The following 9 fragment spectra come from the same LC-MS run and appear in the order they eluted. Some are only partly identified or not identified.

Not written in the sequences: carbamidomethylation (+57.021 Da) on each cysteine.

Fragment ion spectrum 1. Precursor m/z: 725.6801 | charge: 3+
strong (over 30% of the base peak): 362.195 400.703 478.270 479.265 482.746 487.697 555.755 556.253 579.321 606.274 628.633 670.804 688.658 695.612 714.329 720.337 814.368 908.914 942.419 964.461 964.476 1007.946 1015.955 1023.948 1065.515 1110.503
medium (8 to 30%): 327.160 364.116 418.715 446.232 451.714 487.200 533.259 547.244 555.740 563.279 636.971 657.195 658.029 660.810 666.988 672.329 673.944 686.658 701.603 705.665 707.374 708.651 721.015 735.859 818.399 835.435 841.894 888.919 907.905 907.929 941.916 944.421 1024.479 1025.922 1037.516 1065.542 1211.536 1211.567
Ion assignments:
m/z 362.195: y3 +SQK
m/z 814.368: y7
m/z 942.419: y8 +Q
m/z 1110.503: y10 +PA
m/z 555.755: y10^2+
m/z 1211.567: y11 +T
m/z 606.274: y11^2+
m/z 670.804: y12^2+ +E
m/z 478.270: b4
m/z 579.321: b5 +T
m/z 707.374: b6 +Q
m/z 835.435: b7 +Q
m/z 964.476: b8 +E
m/z 482.746: b8^2+
m/z 1065.542: b9 +T
m/z 533.259: b9^2+
m/z 547.244: y10-NH3^2+
m/z 818.399: b7-NH3
m/z 672.329: b12-H2O^2+
m/z 941.916: b17-H2O^2+
m/z 556.253: y10^2+ isotope
Match: [-17.0265]-QRPLTQQETPAQHDAESQK (prob. 0.90)
Mods: cyclisation to pyroglutamate on the N-terminus
Molecular formula: C90H143N29O34
Intensity explained: 40%
Stretches of unproven order: Q1-L4, P10-A11, H13-E16, S17-K19

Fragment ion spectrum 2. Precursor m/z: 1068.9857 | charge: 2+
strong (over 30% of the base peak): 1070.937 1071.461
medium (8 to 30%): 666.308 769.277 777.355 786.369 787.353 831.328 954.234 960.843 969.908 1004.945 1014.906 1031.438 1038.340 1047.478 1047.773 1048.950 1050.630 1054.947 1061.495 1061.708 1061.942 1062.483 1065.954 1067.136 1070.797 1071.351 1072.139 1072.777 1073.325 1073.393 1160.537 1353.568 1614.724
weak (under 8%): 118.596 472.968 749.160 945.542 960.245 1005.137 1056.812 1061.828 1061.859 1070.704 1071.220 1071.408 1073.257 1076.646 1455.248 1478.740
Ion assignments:
m/z 777.355: y6
m/z 1004.945: y17^2+
m/z 786.369: b7
m/z 1047.478: b9 +NF
m/z 1160.537: b10 +L
Match: KAEQDVDNFLAENHSYEK (prob. 0.90)
Mods: none
Molecular formula: C92H137N25O34
Intensity explained: 11%
Stretches of unproven order: A2-D7, N8-F9, A11-E12, N13-K18

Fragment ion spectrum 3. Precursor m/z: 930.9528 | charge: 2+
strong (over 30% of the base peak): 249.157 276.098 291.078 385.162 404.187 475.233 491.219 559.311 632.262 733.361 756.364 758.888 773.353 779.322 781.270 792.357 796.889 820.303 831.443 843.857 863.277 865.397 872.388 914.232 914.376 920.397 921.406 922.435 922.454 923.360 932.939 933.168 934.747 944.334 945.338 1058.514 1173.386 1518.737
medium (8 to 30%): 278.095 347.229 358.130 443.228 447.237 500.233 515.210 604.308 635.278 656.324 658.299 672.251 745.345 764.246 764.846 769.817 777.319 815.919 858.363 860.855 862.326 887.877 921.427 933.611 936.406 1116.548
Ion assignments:
m/z 559.311: y5
m/z 1116.548: y10
m/z 632.262: b6
m/z 745.345: b7 +I
m/z 656.324: y6-H2O
m/z 792.357: b15-H2O^2+
m/z 922.454: precursor-NH3^2+
Match: KGGEMEILNNTDNQGIK (prob. 0.60)

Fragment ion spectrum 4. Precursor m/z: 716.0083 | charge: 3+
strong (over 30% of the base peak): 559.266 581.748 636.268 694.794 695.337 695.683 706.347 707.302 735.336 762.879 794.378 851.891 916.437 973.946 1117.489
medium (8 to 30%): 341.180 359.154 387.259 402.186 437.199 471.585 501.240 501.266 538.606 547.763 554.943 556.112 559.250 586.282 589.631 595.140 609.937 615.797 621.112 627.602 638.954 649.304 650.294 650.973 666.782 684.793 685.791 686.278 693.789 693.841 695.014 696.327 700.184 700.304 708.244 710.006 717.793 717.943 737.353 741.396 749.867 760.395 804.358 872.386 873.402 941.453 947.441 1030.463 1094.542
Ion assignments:
m/z 636.268: y6
m/z 735.336: y7 +V
m/z 872.386: y8 +H
m/z 1030.463: y10 +GT
m/z 1117.489: y11 +S
m/z 559.250: y11^2+
m/z 615.797: y12^2+ +L
m/z 794.378: y15^2+ +PM[+15.9949]L
m/z 851.891: y16^2+ +D
m/z 649.304: y18^3+ +DK
m/z 559.266: b5
m/z 402.186: b7^2+ +PM[+15.9949]
m/z 916.437: b8 +L
m/z 706.347: b13^2+
m/z 710.006: precursor-H2O^3+
m/z 341.180: internal KDP
m/z 359.154: internal DKD
Match: SLDKDPM[+15.9949]LLSGTHVMEGSGR (prob. 0.90)
Mods: oxidation on M7
Molecular formula: C88H148N26O32S2
Intensity explained: 37%
Stretches of unproven order: S1-L2, D3-K4, P6-M7, G11-T12, M15-R20

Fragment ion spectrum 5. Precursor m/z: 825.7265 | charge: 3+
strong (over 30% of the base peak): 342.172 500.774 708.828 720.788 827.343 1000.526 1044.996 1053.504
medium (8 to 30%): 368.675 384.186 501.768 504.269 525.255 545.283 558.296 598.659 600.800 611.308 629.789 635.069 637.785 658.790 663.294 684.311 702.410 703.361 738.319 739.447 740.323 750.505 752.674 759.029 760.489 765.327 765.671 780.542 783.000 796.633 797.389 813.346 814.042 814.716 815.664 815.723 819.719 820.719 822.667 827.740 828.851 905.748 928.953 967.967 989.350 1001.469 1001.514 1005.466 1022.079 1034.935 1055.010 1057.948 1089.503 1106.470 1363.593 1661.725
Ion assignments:
m/z 504.269: y4
m/z 703.361: y6 +QA
m/z 1000.526: y9 +PSL
m/z 500.774: y9^2+
m/z 1053.504: y20^2+
m/z 637.785: b14^2+
m/z 738.319: b16^2+ +SN
m/z 967.967: y18-NH3^2+
m/z 1044.996: y20-NH3^2+
m/z 819.719: precursor-H2O^3+
Match: SGGPAPGAGHVQEESNPSLQALESR (prob. 0.60)

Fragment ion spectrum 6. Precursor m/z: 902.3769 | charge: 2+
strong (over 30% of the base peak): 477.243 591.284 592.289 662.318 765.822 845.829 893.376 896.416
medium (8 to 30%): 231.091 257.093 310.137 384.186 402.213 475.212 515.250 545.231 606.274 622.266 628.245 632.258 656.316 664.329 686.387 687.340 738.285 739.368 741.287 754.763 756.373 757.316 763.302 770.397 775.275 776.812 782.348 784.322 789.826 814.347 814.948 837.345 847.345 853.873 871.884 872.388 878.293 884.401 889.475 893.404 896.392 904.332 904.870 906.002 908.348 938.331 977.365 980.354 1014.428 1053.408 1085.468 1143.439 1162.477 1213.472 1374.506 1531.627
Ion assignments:
m/z 477.243: y4
m/z 591.284: y5 +N
m/z 662.318: y6 +A
m/z 896.416: y8 +SF
m/z 765.822: y14^2+
m/z 845.829: y15^2+ +C
m/z 545.231: b5
m/z 1213.472: b11
m/z 757.316: y14-NH3^2+
m/z 977.365: b9-H2O
m/z 893.376: precursor-H2O^2+
Match: LCGVDM[+15.9949]DTSFANCGLK (prob. 0.90)
Mods: oxidation on M6
Molecular formula: C73H118N20O27S3
Intensity explained: 31%
Stretches of unproven order: G3-D5, M6-T8, S9-F10, C13-K16

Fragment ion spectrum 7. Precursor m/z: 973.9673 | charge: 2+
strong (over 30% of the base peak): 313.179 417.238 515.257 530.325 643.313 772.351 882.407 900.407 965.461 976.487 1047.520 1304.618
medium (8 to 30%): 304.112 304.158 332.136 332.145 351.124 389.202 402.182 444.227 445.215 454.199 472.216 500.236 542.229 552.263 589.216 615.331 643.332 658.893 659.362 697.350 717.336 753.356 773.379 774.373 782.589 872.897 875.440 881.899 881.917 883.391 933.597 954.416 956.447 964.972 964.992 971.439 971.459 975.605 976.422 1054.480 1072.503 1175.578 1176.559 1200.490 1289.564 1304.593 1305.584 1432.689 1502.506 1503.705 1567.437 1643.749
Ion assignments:
m/z 304.158: y2 +ER
m/z 417.238: y3 +L
m/z 530.325: y4 +I
m/z 659.362: y5 +E
m/z 875.440: y7 +DT
m/z 976.487: y8 +T
m/z 1047.520: y9 +A
m/z 1175.578: y10 +Q
m/z 1304.618: y11 +E
m/z 1432.689: y12 +Q
m/z 1503.705: y13 +A
m/z 881.917: y15^2+ +QM
m/z 313.179: b3 +AIQ
m/z 444.227: b4 +M
m/z 515.257: b5 +A
m/z 643.332: b6 +Q
m/z 772.351: b7 +E
m/z 900.407: b8 +Q
m/z 971.459: b9 +A
m/z 1072.503: b10 +T
m/z 1643.749: b15
m/z 872.897: y15-H2O^2+
m/z 882.407: b8-H2O
m/z 883.391: b8-NH3
m/z 954.416: b9-NH3
m/z 1054.480: b10-H2O
m/z 964.972: precursor-H2O^2+
m/z 965.461: precursor-NH3^2+
Match: AIQMAQEQATDTEILER (prob. 0.99)
Mods: none
Molecular formula: C80H135N23O31S
Intensity explained: 66%
Stretches of unproven order: A1-I2, D11-T12, E16-R17

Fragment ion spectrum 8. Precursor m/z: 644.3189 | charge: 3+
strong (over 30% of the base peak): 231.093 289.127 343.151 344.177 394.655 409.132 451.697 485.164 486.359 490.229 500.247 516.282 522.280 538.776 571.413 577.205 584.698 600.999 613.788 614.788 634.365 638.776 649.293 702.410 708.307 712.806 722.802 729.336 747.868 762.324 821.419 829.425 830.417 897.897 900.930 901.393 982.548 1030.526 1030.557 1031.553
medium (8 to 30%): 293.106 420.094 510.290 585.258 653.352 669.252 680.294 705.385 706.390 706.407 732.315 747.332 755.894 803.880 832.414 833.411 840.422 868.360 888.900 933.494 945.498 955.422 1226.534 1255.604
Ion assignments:
m/z 634.365: y5
m/z 1030.557: y9
m/z 755.894: y13^2+
m/z 829.425: y14^2+ +F
m/z 901.393: b7
m/z 613.788: b10^2+ +PLD
m/z 649.293: b11^2+ +A
m/z 900.930: y15-NH3^2+
Match: LCFQHNTPLDAIAQFR (prob. 0.90)
Mods: only the fixed ones
Molecular formula: C86H131N25O24S
Intensity explained: 13%
Stretches of unproven order: L1-C2, Q4-T7, P8-D10, I12-R16

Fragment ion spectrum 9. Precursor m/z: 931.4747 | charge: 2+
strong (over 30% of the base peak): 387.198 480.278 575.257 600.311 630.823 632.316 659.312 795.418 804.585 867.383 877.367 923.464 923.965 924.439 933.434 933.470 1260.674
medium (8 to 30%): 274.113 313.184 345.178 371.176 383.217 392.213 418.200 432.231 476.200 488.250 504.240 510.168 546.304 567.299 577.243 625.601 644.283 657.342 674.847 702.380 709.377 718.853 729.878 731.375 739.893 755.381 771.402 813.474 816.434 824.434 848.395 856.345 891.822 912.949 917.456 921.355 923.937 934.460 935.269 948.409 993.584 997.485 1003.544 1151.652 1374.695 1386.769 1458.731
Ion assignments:
m/z 480.278: y4
m/z 1260.674: y12
m/z 1374.695: y13 +N
m/z 274.113: b2 +SW
m/z 387.198: b3 +I
m/z 488.250: b4 +T
m/z 659.312: b6 +NG
m/z 1458.731: y14-NH3
m/z 729.878: y14-NH3^2+
m/z 924.439: b9-H2O
Match: SWITNGPDADVLIVYAK (prob. 0.90)
Mods: none
Molecular formula: C86H132N20O26
Intensity explained: 18%
Stretches of unproven order: S1-W2, P7-I13, V14-K17

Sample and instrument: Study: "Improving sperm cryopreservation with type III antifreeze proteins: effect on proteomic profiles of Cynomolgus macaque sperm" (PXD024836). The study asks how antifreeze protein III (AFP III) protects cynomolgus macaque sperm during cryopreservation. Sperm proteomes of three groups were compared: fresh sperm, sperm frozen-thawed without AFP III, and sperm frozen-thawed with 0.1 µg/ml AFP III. Proteolytic enzyme: trypsin. The mass spectrometer was timsTOF Pro.